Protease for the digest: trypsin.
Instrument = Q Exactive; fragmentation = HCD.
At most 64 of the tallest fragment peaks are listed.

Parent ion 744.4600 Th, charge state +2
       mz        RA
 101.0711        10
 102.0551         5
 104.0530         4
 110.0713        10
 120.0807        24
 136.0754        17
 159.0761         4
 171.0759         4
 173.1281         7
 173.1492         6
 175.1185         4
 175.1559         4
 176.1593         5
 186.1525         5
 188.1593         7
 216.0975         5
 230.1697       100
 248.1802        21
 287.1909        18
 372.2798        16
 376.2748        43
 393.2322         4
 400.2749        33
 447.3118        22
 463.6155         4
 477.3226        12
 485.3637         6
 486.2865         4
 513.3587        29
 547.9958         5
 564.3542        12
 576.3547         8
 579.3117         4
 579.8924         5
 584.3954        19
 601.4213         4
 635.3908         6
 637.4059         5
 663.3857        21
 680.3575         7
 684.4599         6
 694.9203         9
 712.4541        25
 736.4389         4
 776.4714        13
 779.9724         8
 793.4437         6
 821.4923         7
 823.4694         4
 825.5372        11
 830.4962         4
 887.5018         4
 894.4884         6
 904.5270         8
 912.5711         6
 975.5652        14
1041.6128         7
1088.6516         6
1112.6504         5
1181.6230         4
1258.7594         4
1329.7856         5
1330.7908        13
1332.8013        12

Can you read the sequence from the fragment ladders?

Precursor record: m/z 744.4600 | charge 2+ | neutral mass 1486.905 Da.

y-ion ladder, read starting at the C-terminus, from H2O plus a proton (19.018):
y1 376.2748: +357.2570 = K(+229.16)
y2 447.3118: +71.0370 = A
y3 576.3547: +129.0429 = E
y4 663.3857: +87.0310 = S
y5 776.4714: +113.0857 = L/I
y6 904.5270: +128.0556 = Q
y7 975.5652: +71.0382 = A
y8 1088.6516: +113.0864 = L/I
Delta mass, final y ion to intact peptide (MH+): 399.26 = perhaps A + V, or G + L/I, after taking off the terminal +229.16 (order unknown)

b series, read from the N-terminus, starting from a proton (1.007):
b1 287.1909: +286.1836 = G with the terminal +229.16
b2 400.2749: +113.0840 = L/I
b3 513.3587: +113.0838 = L/I
b4 584.3954: +71.0367 = A
b5 712.4541: +128.0587 = Q
b6 825.5372: +113.0831 = L/I
b7 912.5711: +87.0339 = S
b8 1041.6128: +129.0417 = E
b9 1112.6504: +71.0376 = A
What remains between the final b ion and the whole peptide (MH+, less water)? 357.25 = K(+229.16)

With a calculated mass of 1486.912 Da, [TMT6plex]-GLLAQLSEAK[TMT6plex] is the matched peptide. The steps do not tell L from I, so the letters chosen there are not shown by the ladders.

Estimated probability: 99%
Ion assignments: immonium Q 101.07 | immonium E 102.06 | tag ion 230.17 | b1 287.19 | a2 372.28 | y1 376.27 | b2 400.27 | y2 447.31 | a3 485.36 | b3 513.36 | y3 576.35 | b4 584.40 | y4 663.39 | a5 684.46 | b5 712.45 | y5 776.47 | b6 825.54 | y6-NH3 887.50 | y6 904.53 | b7 912.57 | y7 975.57 | b8 1041.61 | y8 1088.65 | b9 1112.65